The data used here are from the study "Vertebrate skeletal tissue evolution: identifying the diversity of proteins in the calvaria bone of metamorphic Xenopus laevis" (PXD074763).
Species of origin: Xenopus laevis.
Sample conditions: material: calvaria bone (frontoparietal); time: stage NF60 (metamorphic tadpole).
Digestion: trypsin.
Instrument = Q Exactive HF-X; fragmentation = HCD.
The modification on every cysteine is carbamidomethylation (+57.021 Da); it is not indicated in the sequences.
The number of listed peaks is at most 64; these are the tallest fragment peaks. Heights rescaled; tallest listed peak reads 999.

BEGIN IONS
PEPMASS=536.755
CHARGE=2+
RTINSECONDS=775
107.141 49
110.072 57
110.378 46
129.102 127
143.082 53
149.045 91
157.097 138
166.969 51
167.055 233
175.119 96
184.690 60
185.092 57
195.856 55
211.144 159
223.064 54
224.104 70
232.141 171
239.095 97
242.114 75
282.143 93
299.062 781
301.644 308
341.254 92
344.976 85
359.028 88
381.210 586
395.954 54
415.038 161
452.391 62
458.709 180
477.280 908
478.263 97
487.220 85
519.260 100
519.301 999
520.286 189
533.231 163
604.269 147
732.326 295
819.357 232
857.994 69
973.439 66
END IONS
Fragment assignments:
y1 +R 175.12
y2 +G 232.14
y5 +GED 533.23
y6 +A 604.27
y8 +GA 732.33
y9 +S 819.36
y10²⁺ +P 458.71
y11 +G 973.44
y11²⁺ 487.22
b2 +VG 157.10
a2 129.10
GPS-H2O internal 224.10
GPS internal 242.11
Peptide call: VGPSGAAGEDGR (confidence 99%)
Mods: none | Calculated monoisotopic mass: 1071.4945 Da | Intensity explained: 24% | Bonds covered: 8 of 11 | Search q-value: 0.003